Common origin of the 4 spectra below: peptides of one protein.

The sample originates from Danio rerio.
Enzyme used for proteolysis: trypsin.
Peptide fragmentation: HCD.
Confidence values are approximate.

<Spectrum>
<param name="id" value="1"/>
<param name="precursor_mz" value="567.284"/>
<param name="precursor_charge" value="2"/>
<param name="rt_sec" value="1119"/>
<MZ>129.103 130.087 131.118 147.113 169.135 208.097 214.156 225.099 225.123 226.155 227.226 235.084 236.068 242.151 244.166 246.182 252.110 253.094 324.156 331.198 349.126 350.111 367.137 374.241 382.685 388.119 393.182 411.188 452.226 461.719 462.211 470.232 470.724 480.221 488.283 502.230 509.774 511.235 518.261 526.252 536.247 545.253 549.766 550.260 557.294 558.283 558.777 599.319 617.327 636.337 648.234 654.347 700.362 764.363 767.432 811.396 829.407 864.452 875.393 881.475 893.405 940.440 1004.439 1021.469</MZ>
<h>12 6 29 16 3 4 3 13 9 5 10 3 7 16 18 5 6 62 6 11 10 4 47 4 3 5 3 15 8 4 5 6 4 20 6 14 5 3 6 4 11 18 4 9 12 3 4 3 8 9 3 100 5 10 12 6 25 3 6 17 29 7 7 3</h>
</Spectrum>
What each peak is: y1-H2O (129.103), y1-NH3 (130.087), y1 (147.113), a2 (225.099), y2-H2O (226.155), b2-H2O (235.084), y2 (244.166), internal HN (252.110), b2 (253.094), internal PPE (324.156), y3 (331.198), b3-H2O (349.126), b3-NH3 (350.111), b3 (367.137), b7-H2O++ (393.182), internal PPES (411.188), a4 (452.226), b4-H2O (462.211), b4 (480.221), y9++ (509.774), y5 (557.294), p-H2O++ (558.283), p-NH3++ (558.777), y6-H2O (636.337), y6 (654.347), y7 (767.432), y8-NH3 (864.452), y8 (881.475)
Peptide candidates:
1. DHNIPPESPK: 0.99
Likely interfering peptide: LQEM(+15.99)ENQVK/2 at m/z 567.78, with b2 (242.151), y2 (246.182), y3 (374.241), y4 (488.283), y5 (617.327), y6 (764.363), y7 (893.405), y8 (1021.469)

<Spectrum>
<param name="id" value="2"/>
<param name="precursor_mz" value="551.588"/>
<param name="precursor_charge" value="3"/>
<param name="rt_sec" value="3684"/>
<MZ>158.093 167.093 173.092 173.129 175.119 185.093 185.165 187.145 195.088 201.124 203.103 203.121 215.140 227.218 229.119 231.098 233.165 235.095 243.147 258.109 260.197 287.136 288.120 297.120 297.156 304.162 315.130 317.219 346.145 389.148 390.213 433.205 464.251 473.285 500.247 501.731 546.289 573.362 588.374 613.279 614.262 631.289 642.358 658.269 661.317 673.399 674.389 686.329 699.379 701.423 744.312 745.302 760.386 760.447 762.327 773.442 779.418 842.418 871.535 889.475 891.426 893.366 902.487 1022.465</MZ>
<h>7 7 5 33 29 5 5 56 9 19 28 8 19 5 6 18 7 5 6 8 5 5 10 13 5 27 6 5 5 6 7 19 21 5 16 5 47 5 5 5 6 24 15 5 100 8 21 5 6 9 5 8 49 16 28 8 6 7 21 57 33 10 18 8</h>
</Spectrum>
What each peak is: y1-NH3 (158.093), y1 (175.119), internal DL-CO (201.124), internal DL (229.119), b2 (243.147), internal QE (258.109), y2-NH3 (287.136), y2 (304.162), internal MVD (346.145), internal QEM (389.148), y3 (433.205), b4 (500.247), y4 (546.289), b5-H2O (613.279), b5-NH3 (614.262), b5 (631.289), y5 (661.317), b6-H2O (744.312), b6-NH3 (745.302), y6 (760.386), b6 (762.327), y7 (891.426), b7 (893.366), y8 (1022.465)
Peptide candidates:
1. NKQEMMMVDLEER: 0.99

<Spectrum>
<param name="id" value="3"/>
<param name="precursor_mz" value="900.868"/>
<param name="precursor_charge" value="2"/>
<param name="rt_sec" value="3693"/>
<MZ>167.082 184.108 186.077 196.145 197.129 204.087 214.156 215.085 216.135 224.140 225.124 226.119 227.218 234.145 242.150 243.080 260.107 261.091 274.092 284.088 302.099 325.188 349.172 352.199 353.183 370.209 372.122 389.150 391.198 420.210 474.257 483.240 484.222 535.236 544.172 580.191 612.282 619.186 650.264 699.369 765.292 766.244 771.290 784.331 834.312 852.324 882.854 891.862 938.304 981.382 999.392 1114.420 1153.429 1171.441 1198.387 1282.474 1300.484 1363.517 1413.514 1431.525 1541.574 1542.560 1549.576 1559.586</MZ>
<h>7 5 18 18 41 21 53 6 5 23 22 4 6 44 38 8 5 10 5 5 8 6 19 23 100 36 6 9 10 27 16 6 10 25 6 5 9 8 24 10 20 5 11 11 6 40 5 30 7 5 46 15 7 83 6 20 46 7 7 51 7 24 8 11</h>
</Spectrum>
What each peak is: a2 (214.156), y2-H2O (216.135), b2-H2O (224.140), b2-NH3 (225.124), y2 (234.145), b2 (242.150), internal ME-H2O (243.080), internal QM (260.107), internal ME (261.091), internal EGD-H2O (284.088), internal EGD (302.099), y3 (349.172), b3-H2O (352.199), b3-NH3 (353.183), b3 (370.209), internal QME (389.150), y4 (420.210), b4-H2O (483.240), b4-NH3 (484.222), y5 (535.236), b5-H2O (612.282), y6 (650.264), y7 (765.292), y14-H2O++ (771.290), b7-H2O (784.331), y8-H2O (834.312), y8 (852.324), p-H2O++ (891.862), y9-H2O (981.382), y9 (999.392), y10 (1114.420), y11-H2O (1153.429), y11 (1171.441), y12-H2O (1282.474), y12 (1300.484), b12-H2O (1363.517), y13-H2O (1413.514), y13 (1431.525), y14-H2O (1541.574), y14-NH3 (1542.560), b14-H2O (1549.576), y14 (1559.586)
Peptide candidates:
1. QLQMEGDFSDDDADSK: 0.99

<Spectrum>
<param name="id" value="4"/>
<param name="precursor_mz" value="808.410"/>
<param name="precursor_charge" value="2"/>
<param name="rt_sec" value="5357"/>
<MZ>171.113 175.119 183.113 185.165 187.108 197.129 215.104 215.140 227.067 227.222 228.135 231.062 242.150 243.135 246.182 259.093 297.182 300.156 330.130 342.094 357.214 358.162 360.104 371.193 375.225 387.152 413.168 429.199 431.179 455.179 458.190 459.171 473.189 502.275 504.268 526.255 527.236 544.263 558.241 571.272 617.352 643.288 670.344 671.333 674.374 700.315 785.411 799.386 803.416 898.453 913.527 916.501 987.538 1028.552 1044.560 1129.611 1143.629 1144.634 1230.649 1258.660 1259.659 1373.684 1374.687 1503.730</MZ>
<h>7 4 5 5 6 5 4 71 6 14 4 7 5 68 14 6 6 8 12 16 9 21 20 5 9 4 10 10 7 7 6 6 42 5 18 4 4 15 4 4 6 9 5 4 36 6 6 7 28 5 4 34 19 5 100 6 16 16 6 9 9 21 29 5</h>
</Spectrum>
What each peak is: internal GL (171.113), internal DV-CO (187.108), internal DV (215.104), a2 (215.140), internal VGA (228.135), internal DD (231.062), internal GAL (242.150), b2 (243.135), y2 (246.182), internal EE (259.093), internal LEG (300.156), internal DDV (330.130), internal EDD-H2O (342.094), y3-H2O (357.214), b3 (358.162), internal EDD (360.104), internal GALE (371.193), y3 (375.225), internal DDVG (387.152), internal EGLE (429.199), b4-H2O (455.179), internal EDDV (459.171), b4 (473.189), y4 (504.268), y5 (617.352), y6 (674.374), b7 (700.315), y7-H2O (785.411), y7 (803.416), y8 (916.501), y9 (987.538), y10 (1044.560), y11 (1143.629), y11 isotope (1144.634), y12 (1258.660), y12 isotope (1259.659), y13 (1373.684), y13 isotope (1374.687)
Peptide candidates:
1. LEDDVGALEGLEEVK: 0.99

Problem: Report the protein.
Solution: Myosin-10 isoform X1 (myh10, A0A8M3BA62).